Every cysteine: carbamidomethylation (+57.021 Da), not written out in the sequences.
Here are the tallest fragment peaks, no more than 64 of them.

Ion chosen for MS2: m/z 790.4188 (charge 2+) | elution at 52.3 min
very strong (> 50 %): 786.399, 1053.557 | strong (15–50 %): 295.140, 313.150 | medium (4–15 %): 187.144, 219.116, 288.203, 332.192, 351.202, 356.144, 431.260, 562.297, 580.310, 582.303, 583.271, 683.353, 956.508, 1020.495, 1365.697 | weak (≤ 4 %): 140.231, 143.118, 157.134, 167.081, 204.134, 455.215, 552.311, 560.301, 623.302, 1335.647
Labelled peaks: 187.144 [a(2)]; 204.134 [y(2)]; 295.140 [int. PSQ-18]; 313.150 [int. PSQ]; 332.192 [y(4)]; 356.144 [int. PEE]; 431.260 [y(5)]; 455.215 [int. PEEV]; 560.301 [y(6)]; 580.310 [int. PSQPGI]; 582.303 [y(12)-18^2]; 583.271 [int. PEEVGA]; 623.302 [int. PGIPEE]; 683.353 [y(14)^2]; 786.399 [y(8)]; 956.508 [y(10)]; 1053.557 [y(11)]; 1365.697 [y(14)]
Putative peptide: TIPSQPGIPEEVGAGK
Match confidence: 99%
Modifications: none
Formula: C69H114N18O24
Error: -1.4 ppm
Matched intensity: 88%
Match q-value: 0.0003
From protein: Titin (Ttn, A2ASS6)
Residues: 31027-31042
Species: Mus musculus
Termini: one end was not made by the enzyme
Order not fixed by the main ion series: T1-I2, P3-Q5, G7-I8, P9-E10, G13-A14, G15-K16

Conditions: Species sampled: Mus musculus. Sample details: material: soleus muscle fiber sarcoplasm, laser-microdissected; extract: tryptic digest. Cleaved with trypsin. The mass spectrometer used for acquisition was Q Exactive.